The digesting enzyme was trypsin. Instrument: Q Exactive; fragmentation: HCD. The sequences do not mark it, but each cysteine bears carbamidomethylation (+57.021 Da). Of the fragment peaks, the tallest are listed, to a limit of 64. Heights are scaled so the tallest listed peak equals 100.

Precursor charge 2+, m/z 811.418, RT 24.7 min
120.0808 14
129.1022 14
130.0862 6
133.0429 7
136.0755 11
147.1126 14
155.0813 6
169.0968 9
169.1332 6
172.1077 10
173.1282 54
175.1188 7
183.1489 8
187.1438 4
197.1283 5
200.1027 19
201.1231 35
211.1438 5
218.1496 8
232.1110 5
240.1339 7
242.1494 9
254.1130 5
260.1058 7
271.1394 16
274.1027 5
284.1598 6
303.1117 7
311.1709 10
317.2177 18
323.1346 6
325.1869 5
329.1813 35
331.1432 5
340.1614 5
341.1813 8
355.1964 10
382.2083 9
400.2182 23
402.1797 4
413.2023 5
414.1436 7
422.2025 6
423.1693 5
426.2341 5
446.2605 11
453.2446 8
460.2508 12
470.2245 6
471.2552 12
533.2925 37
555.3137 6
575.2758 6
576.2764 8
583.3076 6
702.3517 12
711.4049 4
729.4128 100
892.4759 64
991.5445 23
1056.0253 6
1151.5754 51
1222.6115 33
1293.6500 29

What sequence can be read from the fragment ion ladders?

With a charge of 2+, the precursor at m/z 811.418 amounts to 1620.821 Da as a neutral molecule.

y series read C-terminus first; origin at water plus a proton (19.018):
y1 147.1126: +128.0948 = K
y3 317.2177: +170.1051 = a gap (could be A + V, or G + L/I, in either order)
y4 446.2605: +129.0428 = E
y5 533.2925: +87.0320 = S
y7 729.4128: +196.1203 = a gap (could be P + V, in either order)
y8 892.4759: +163.0631 = Y
y9 991.5445: +99.0686 = V
y10 1151.5754: +160.0309 = C(+57.02)
y11 1222.6115: +71.0361 = A
y12 1293.6500: +71.0385 = A
How far from the last y ion to MH+? 328.18 = residues left unassigned

b series, N-terminal end first, starting from the mass of a proton (1.007):
b2 201.1231: +200.1158 = a gap (could be L/I + S, or T + V, in either order)
b3 329.1813: +128.0582 = Q
b4 400.2182: +71.0369 = A
b5 471.2552: +71.0370 = A

What the steps support is [200.1158]QAACVY[196.1203]SE[170.1051]K; they leave the rest open.

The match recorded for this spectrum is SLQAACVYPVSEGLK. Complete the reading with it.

200.1158 = SL (calculated 200.116)
196.1203 = PV (calculated 196.121)
170.1051 = GL (calculated 170.106)
Peptide mass: 1620.818 Da (calculated).

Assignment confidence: almost certain, 99%
Ion assignments:
129.1022	y1-H2O
130.0862	y1-NH3
133.0429	C(cam) immonium
136.0755	Y immonium
147.1126	y1
169.1332	internal-PV-CO
172.1077	internal-QA-CO
173.1282	a2
197.1283	internal-PV
200.1027	internal-QA
201.1231	b2
232.1110	internal-CV-CO
242.1494	internal-LQ
260.1058	internal-CV
271.1394	internal-QAA
274.1027	internal-SEG
284.1598	internal-PVS
303.1117	internal-AAC
311.1709	b3-H2O
317.2177	y3
329.1813	b3
331.1432	internal-ACV
382.2083	b4-H2O
400.2182	b4
402.1797	internal-AACV
413.2023	internal-PVSE
423.1693	internal-CVY
446.2605	y4
453.2446	b5-H2O
470.2245	internal-PVSEG
471.2552	b5
533.2925	y5
583.3076	internal-PVSEGL
702.3517	y13-H2O 2+
711.4049	y7-H2O
729.4128	y7
892.4759	y8
991.5445	y9
1151.5754	y10
1222.6115	y11
1293.6500	y12